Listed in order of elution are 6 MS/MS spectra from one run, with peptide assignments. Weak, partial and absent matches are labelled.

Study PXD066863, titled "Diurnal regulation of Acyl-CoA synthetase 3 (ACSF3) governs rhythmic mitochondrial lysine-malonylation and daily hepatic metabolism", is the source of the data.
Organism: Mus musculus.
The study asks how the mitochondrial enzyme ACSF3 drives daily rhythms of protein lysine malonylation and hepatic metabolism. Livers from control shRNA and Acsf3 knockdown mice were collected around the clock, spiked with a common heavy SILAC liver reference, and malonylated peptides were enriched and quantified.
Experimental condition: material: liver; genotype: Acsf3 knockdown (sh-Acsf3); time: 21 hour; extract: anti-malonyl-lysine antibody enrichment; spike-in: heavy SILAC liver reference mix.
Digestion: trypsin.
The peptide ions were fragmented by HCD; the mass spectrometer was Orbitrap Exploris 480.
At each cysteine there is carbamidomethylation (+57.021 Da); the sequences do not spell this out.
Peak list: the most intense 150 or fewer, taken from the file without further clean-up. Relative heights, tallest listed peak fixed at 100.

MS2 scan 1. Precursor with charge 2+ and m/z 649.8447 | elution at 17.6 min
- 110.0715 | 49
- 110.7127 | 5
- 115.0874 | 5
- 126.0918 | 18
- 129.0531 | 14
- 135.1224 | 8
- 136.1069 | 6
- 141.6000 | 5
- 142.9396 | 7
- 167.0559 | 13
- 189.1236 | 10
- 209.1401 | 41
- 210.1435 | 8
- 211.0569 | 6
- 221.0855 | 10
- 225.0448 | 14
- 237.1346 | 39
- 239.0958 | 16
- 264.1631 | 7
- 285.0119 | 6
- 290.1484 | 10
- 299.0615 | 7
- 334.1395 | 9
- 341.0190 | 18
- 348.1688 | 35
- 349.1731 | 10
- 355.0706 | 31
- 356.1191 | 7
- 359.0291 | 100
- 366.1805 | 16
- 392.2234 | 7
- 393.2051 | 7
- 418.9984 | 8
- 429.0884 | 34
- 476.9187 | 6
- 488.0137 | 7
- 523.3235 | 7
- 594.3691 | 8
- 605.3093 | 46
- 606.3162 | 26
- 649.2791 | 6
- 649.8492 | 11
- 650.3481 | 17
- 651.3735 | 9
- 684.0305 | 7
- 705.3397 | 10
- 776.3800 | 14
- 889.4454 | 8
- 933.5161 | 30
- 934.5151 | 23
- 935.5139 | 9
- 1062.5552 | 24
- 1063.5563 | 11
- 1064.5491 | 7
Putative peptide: HVEPGNAAIQEK[Label:13C(6)]
Est. probability: 0.85
Lower-ranked matches: something unlisted, probability 0.15
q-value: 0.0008
What each peak is: 523.32: y(4), 594.37: y(5), 933.52: y(9), 1062.56: y(10), 237.13: b(2), 366.18: b(3), 705.34: b(7), 776.38: b(8), 889.45: b(9), 135.12: y(1)-H2O, 136.11: y(1)-NH3, 264.16: y(2)-H2O, 392.22: y(3)-H2O, 393.21: y(3)-NH3, 348.17: b(3)-H2O, 209.14: a(2), 649.85: precursor++, 110.07: Imm-H, 210.14: a(2) 13C, 349.17: b(3)-H2O 13C, 934.52: y(9) 13C, 935.51: y(9) 13C2, 1063.56: y(10) 13C

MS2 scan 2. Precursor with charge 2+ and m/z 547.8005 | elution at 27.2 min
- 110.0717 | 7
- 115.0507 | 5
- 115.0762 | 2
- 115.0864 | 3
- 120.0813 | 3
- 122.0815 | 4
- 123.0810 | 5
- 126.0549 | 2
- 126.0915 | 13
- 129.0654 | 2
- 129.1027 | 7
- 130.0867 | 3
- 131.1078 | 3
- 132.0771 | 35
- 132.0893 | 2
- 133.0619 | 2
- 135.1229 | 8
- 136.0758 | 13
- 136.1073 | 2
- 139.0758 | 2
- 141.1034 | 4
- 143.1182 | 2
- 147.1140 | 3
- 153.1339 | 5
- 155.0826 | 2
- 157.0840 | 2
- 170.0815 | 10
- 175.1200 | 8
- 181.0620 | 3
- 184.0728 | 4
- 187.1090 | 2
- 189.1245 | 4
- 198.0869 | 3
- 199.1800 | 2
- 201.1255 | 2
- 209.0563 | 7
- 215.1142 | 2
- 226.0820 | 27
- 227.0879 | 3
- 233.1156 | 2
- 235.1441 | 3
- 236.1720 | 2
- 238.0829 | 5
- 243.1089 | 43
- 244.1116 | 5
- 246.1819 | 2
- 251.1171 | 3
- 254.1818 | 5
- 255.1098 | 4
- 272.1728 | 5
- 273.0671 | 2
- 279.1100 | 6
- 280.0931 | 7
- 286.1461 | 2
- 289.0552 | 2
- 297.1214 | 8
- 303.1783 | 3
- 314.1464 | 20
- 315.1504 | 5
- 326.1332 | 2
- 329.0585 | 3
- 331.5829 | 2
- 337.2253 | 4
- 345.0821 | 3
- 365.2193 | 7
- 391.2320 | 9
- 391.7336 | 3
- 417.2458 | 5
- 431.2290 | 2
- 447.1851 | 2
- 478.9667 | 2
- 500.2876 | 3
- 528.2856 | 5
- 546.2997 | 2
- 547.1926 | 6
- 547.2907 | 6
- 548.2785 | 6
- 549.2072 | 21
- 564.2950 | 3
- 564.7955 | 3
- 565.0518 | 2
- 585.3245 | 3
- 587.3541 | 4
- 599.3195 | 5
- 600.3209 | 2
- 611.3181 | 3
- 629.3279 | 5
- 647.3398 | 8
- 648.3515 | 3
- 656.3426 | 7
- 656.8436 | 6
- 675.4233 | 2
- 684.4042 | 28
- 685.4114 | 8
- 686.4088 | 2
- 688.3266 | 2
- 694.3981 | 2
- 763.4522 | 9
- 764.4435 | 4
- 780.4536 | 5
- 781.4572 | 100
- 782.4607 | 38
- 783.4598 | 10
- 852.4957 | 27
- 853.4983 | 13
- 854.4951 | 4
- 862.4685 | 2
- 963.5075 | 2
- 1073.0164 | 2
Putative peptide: NQAPPGLYTK[Label:13C(6)]
Est. probability: 0.99
Lower-ranked matches: -
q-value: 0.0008
What each peak is: 153.13: y(1), 254.18: y(2), 417.25: y(3), 587.35: y(5), 684.40: y(6), 781.46: y(7), 391.23: y(7)++, 852.50: y(8), 243.11: b(2), 314.15: b(3), 135.12: y(1)-H2O, 136.11: y(1)-NH3, 236.17: y(2)-H2O, 763.45: y(7)-H2O, 226.08: b(2)-NH3, 297.12: b(3)-NH3, 215.11: a(2), 155.08: int PG, 365.22: int PPGL, 431.23: int PGLY, 528.29: int PPGLY, 629.33: int PPGLYT, 136.08: Imm-Y, 227.09: b(2)-NH3 13C, 244.11: b(2) 13C, 315.15: b(3) 13C, 391.73: y(7)++ 13C, 685.41: y(6) 13C, 686.41: y(6) 13C2, 782.46: y(7) 13C, 783.46: y(7) 13C2, 853.50: y(8) 13C, 854.50: y(8) 13C2

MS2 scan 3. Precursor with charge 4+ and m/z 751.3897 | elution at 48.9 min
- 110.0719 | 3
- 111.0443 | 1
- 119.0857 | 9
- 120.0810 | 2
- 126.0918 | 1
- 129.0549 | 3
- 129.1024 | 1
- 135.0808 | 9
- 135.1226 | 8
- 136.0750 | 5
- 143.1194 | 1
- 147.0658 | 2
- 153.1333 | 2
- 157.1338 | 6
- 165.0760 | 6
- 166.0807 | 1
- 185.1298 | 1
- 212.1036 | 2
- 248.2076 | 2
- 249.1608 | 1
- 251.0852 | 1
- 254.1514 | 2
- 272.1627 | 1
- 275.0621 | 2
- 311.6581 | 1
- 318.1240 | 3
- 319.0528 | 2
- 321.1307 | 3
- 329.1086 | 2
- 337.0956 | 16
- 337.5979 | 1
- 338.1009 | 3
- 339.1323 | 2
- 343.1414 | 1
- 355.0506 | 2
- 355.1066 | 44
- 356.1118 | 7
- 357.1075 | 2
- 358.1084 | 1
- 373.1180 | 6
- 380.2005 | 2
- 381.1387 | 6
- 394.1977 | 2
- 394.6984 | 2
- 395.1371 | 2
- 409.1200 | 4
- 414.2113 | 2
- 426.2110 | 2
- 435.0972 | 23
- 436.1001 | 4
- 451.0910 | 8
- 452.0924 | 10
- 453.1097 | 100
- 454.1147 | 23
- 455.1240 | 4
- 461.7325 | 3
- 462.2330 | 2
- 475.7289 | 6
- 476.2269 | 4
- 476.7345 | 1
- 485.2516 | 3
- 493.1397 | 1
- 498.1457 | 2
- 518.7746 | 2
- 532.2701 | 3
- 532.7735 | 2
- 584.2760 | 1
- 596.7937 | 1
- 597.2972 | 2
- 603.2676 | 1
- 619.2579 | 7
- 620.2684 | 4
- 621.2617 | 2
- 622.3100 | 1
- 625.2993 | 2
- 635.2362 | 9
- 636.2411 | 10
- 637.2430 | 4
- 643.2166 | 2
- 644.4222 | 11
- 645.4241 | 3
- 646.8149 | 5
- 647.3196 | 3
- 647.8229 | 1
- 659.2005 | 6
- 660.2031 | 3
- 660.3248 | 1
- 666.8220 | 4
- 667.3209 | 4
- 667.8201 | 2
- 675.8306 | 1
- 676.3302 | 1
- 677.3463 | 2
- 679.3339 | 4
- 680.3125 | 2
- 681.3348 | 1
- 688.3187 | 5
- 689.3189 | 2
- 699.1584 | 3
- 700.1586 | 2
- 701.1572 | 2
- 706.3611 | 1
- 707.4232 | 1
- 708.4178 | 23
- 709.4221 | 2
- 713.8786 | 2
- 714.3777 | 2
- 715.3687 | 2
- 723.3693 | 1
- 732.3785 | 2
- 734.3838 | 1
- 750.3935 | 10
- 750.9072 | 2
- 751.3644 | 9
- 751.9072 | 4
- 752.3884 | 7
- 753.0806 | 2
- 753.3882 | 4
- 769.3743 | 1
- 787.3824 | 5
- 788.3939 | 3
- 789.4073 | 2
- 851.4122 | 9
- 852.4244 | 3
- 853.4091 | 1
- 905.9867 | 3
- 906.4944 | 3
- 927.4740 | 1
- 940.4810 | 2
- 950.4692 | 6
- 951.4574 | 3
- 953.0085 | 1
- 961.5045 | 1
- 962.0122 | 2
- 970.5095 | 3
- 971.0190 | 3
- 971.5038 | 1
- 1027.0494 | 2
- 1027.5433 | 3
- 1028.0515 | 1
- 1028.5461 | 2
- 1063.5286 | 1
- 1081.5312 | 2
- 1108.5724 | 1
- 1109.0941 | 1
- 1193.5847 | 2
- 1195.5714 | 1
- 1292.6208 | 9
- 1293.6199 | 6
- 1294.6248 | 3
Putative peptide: ALNDHHVYLEGTLLK[Label:13C(6)]PNMVTAGHACTK[Label:13C(6)]
Est. probability: 0.99
Lower-ranked matches: -
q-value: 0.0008
What each peak is: 153.13: y(1), 414.21: y(3), 485.25: y(4), 622.31: y(5), 311.66: y(5)++, 679.33: y(6), 851.41: y(8), 426.21: y(8)++, 950.47: y(9), 1081.53: y(10), 1195.57: y(11), 1292.62: y(12), 646.81: y(12)++, 713.88: y(13)++, 905.99: y(17)++, 970.51: y(18)++, 1108.57: y(20)++, 185.13: b(2), 688.32: b(6), 787.38: b(7), 394.20: b(7)++, 475.73: b(8)++, 1063.53: b(9), 532.27: b(9)++, 596.79: b(10)++, 625.30: b(11)++, 675.83: b(12)++, 732.38: b(13)++, 961.50: b(17)++, 1027.05: b(18)++, 135.12: y(1)-H2O, 962.01: y(18)-NH3++, 769.37: b(7)-H2O, 666.82: b(12)-H2O++, 723.37: b(13)-H2O++, 953.01: b(17)-NH3++, 157.13: a(2), 660.32: a(6), 254.15: int GTL-H2O, 272.16: int GTL, 343.14: int PNM, 110.07: Imm-H, 136.08: Imm-Y, 476.23: b(8)++ 13C, 532.77: b(9)++ 13C, 647.32: y(12)++ 13C, 647.82: y(12)++ 13C2, 667.32: b(12)-H2O++ 13C, 667.82: b(12)-H2O++ 13C2, 676.33: b(12)++ 13C, 689.32: b(6) 13C, 714.38: y(13)++ 13C, 906.49: y(17)++ 13C, 971.02: y(18)++ 13C, 1027.54: b(18)++ 13C, 1028.05: b(18)++ 13C2, 1028.55: b(18)++ 13C3, 1293.62: y(12) 13C, 1294.62: y(12) 13C2

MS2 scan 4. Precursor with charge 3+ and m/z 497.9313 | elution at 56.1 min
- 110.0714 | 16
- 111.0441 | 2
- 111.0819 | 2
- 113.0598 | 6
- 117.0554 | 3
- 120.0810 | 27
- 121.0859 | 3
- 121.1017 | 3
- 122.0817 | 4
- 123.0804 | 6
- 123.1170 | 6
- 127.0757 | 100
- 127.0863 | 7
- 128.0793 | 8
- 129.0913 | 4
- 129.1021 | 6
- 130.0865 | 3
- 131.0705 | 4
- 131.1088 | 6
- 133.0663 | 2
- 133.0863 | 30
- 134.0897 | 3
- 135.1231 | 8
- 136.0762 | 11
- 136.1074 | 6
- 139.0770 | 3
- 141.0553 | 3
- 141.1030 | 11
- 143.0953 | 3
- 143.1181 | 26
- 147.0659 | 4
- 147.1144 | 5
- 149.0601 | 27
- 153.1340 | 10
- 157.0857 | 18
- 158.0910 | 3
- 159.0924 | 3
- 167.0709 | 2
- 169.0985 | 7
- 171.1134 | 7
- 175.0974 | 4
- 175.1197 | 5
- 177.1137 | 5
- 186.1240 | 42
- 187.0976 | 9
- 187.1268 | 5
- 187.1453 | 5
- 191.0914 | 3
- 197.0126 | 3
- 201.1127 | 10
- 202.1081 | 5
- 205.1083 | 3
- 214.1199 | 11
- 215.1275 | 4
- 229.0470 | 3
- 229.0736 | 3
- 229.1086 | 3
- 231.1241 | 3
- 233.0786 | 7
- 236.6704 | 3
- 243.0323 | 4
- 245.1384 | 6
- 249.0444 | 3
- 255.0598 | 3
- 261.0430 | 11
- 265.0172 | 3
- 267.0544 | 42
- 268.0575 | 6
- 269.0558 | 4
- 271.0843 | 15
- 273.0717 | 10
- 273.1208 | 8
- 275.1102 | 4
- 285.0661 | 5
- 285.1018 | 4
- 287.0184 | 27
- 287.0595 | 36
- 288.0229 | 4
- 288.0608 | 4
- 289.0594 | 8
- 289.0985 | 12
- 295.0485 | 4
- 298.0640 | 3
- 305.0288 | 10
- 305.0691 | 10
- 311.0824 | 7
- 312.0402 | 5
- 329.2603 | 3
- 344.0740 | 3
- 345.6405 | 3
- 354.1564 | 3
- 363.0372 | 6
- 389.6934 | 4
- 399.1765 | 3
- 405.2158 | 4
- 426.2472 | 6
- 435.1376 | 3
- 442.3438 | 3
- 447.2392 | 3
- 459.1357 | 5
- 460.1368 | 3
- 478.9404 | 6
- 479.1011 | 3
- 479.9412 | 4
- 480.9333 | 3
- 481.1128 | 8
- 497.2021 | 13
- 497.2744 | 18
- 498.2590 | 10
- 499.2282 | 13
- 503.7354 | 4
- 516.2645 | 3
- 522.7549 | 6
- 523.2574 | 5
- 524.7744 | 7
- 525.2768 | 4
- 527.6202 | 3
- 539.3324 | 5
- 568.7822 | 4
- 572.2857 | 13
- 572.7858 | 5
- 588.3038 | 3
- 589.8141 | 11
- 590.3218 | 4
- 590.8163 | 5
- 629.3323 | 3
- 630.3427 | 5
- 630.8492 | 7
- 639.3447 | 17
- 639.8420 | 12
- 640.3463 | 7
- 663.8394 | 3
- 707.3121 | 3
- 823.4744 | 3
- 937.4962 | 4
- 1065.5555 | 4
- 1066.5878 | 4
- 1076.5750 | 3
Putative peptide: NVNVQNFHISWK[Label:13C(6)]
Est. probability: 0.50
Lower-ranked matches: something unlisted, probability 0.50
What each peak is: 153.13: y(1), 426.25: y(3), 539.33: y(4), 937.50: y(7), 1065.56: y(8), 214.12: b(2), 135.12: y(1)-H2O, 136.11: y(1)-NH3, 524.77: b(9)-H2O++, 568.78: b(10)-NH3++, 186.12: a(2), 110.07: Imm-H, 120.08: Imm-F, 159.09: Imm-W, 121.09: Imm-F 13C, 187.13: a(2) 13C, 525.28: b(9)-H2O++ 13C

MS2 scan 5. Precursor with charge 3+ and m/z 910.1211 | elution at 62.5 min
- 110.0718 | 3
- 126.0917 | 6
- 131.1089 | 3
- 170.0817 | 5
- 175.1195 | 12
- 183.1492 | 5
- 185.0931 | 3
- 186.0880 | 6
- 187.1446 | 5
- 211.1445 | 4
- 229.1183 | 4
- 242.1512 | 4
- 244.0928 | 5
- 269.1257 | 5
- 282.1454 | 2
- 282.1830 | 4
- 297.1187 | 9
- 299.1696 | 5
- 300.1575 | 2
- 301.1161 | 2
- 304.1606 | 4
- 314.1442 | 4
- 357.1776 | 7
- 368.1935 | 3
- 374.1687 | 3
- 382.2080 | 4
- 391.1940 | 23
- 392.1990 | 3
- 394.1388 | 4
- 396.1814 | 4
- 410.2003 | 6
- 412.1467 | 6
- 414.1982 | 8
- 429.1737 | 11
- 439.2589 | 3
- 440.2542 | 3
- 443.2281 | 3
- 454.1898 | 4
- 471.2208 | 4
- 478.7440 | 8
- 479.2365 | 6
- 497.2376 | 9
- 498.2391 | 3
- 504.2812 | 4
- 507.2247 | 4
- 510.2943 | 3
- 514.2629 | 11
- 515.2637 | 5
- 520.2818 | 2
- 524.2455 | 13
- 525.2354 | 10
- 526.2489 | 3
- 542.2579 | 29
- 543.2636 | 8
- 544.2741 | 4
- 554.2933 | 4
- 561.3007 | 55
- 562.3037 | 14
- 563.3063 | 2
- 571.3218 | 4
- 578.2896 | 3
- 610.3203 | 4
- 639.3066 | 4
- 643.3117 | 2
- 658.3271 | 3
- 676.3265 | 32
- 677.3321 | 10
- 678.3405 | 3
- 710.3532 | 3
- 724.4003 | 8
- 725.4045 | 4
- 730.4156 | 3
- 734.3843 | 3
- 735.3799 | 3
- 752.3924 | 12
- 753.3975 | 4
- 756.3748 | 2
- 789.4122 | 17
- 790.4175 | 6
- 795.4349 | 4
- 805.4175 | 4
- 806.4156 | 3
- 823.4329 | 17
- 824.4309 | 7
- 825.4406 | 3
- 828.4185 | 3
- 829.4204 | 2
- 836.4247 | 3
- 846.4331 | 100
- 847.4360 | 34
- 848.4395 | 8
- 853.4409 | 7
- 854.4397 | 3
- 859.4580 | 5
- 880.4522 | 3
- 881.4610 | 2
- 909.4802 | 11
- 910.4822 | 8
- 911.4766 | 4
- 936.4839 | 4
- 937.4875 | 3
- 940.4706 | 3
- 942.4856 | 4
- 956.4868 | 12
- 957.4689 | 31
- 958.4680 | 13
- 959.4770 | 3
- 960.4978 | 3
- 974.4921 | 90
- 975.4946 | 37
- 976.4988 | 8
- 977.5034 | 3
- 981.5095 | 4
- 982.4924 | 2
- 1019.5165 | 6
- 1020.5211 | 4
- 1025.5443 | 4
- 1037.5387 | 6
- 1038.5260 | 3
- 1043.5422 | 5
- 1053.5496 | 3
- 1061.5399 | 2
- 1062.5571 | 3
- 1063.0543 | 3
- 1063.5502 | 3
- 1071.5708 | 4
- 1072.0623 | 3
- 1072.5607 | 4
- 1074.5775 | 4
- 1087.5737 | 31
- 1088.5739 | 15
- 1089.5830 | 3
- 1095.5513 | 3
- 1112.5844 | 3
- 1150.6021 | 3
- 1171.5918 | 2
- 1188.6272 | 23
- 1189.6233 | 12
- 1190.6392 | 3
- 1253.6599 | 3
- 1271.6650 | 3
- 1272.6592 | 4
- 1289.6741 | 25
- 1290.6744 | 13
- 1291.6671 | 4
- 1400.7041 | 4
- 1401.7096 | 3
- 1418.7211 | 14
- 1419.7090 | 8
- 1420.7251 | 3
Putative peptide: LDQGGAPLAGTNK[Malonyl]ETTIQGLDGLSER isolated at M+1
Est. probability: 0.90
Lower-ranked matches: -
What each peak is: 175.12: y(1), 304.16: y(2), 391.19: y(3), 504.28: y(4), 561.30: y(5), 676.33: y(6), 789.41: y(7), 846.43: y(8), 974.49: y(9), 1087.57: y(10), 1188.63: y(11), 1289.67: y(12), 1418.72: y(13), 229.12: b(2), 357.18: b(3), 414.20: b(4), 471.22: b(5), 542.26: b(6), 639.31: b(7), 752.39: b(8), 823.43: b(9), 880.45: b(10), 981.51: b(11), 1095.55: b(12), 374.17: y(3)-NH3, 544.27: y(5)-NH3, 828.42: y(8)-H2O, 956.49: y(9)-H2O, 957.47: y(9)-NH3, 478.74: y(9)-H2O++, 479.24: y(9)-NH3++, 1171.59: y(11)-NH3, 1271.67: y(12)-H2O, 1272.66: y(12)-NH3, 1400.70: y(13)-H2O, 454.19: b(5)-NH3, 524.25: b(6)-H2O, 525.24: b(6)-NH3, 734.38: b(8)-H2O, 805.42: b(9)-H2O, 443.23: a(5), 514.26: a(6), 724.40: a(8), 795.43: a(9), 183.15: int PL-CO, 186.09: int QG, 211.14: int PL, 242.15: int IQ, 244.09: int DQ, 282.18: int APL, 299.17: int IQG, 301.12: int DQG, 314.14: int QGGA, 440.25: int PLAGT, 554.29: int PLAGTN, 392.20: y(3) 13C, 515.26: a(6) 13C, 543.26: b(6) 13C, 562.30: y(5) 13C, 563.31: y(5) 13C2, 677.33: y(6) 13C, 678.34: y(6) 13C2, 725.40: a(8) 13C, 753.40: b(8) 13C, 790.42: y(7) 13C, 806.42: b(9)-H2O 13C, 824.43: b(9) 13C, 825.44: b(9) 13C2, 829.42: y(8)-H2O 13C, 847.44: y(8) 13C, 848.44: y(8) 13C2, 881.46: b(10) 13C, 958.47: y(9)-NH3 13C, 959.48: y(9)-NH3 13C2, 975.49: y(9) 13C, 976.50: y(9) 13C2, 977.50: y(9) 13C3, 1088.57: y(10) 13C, 1089.58: y(10) 13C2, 1189.62: y(11) 13C, 1290.67: y(12) 13C, 1291.67: y(12) 13C2, 1401.71: y(13)-H2O 13C

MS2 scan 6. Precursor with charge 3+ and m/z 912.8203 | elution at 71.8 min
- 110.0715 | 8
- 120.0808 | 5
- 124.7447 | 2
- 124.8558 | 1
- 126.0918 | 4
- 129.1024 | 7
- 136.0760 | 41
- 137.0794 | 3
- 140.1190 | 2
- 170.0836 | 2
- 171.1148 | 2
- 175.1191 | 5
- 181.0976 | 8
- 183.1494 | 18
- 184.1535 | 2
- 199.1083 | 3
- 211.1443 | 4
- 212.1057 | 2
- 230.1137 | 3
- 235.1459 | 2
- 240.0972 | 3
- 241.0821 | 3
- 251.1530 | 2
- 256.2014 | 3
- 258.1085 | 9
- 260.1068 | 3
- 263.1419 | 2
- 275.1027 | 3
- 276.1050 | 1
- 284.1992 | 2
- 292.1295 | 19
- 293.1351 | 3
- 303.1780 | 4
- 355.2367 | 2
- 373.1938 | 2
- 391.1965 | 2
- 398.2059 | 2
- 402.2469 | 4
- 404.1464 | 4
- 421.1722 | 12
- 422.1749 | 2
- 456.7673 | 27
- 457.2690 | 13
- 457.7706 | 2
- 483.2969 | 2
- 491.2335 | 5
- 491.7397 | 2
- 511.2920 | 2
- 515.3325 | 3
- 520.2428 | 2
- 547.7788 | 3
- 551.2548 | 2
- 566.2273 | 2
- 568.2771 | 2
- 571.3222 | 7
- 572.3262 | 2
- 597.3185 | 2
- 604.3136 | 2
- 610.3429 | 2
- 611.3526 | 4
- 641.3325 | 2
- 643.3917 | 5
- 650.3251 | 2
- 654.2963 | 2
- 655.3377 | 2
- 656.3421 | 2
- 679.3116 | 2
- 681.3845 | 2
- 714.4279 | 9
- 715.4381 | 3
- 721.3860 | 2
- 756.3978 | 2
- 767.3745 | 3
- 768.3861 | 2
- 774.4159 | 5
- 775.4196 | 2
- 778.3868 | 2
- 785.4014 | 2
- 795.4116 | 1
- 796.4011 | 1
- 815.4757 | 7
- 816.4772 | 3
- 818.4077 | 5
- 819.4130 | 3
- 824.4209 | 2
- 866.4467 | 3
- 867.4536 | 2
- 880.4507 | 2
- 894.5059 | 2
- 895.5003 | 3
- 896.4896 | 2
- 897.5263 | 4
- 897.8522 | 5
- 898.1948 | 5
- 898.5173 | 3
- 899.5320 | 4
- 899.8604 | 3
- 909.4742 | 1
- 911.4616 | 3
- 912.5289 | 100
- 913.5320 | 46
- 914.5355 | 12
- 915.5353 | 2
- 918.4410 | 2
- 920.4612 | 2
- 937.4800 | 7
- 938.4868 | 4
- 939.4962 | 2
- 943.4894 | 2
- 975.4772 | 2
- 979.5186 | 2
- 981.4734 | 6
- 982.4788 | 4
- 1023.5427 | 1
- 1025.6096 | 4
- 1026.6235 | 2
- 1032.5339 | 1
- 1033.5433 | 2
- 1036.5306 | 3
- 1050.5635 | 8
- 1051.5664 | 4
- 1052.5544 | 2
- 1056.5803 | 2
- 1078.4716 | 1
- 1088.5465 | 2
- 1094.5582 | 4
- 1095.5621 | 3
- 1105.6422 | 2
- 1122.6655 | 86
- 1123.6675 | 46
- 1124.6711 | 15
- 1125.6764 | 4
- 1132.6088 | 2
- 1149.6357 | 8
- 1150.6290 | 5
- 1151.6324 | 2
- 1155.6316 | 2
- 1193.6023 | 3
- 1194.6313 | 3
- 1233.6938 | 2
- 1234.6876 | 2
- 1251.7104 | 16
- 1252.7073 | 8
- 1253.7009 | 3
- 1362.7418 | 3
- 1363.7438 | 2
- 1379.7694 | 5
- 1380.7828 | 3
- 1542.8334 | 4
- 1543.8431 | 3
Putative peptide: K[Malonyl]LAQQYYLVYQEPIPTAQLVQR isolated at M+1
Est. probability: 0.90
Lower-ranked matches: -
What each peak is: 175.12: y(1), 303.18: y(2), 402.25: y(3), 515.33: y(4), 643.39: y(5), 714.43: y(6), 815.48: y(7), 456.77: y(8)++, 1025.61: y(9), 1122.67: y(10), 1251.71: y(11), 1379.77: y(12), 1542.83: y(13), 655.34: b(5), 818.41: b(6), 981.47: b(7), 491.23: b(7)++, 1094.56: b(8), 547.78: b(8)++, 597.32: b(9)++, 895.50: y(8)-NH3, 1105.64: y(10)-NH3, 1233.69: y(11)-H2O, 1362.74: y(12)-NH3, 681.38: y(12)-H2O++, 1032.53: y(17)-NH3++, 171.11: int PT-CO, 181.10: int PT-H2O, 183.15: int PI-CO, 199.11: int PT, 211.14: int PI, 230.11: int QE-CO, 235.15: int VY-CO, 240.10: int QE-H2O, 258.11: int QE, 263.14: int VY, 292.13: int QY, 391.20: int VYQ, 398.21: int PTAQ, 421.17: int YQE, 511.29: int PTAQL, 520.24: int VYQE, 568.28: int QYYL, 136.08: Imm-Y, 137.08: Imm-Y 13C, 184.15: int PI-CO 13C, 293.14: int QY 13C, 422.17: int YQE 13C, 457.27: y(8)++ 13C, 457.77: y(8)++ 13C2, 491.74: b(7)++ 13C, 656.34: b(5) 13C, 816.48: y(7) 13C, 819.41: b(6) 13C, 982.48: b(7) 13C, 1095.56: b(8) 13C, 1123.67: y(10) 13C, 1124.67: y(10) 13C2, 1125.68: y(10) 13C3, 1234.69: y(11)-H2O 13C, 1252.71: y(11) 13C, 1253.70: y(11) 13C2, 1363.74: y(12)-NH3 13C, 1380.78: y(12) 13C, 1543.84: y(13) 13C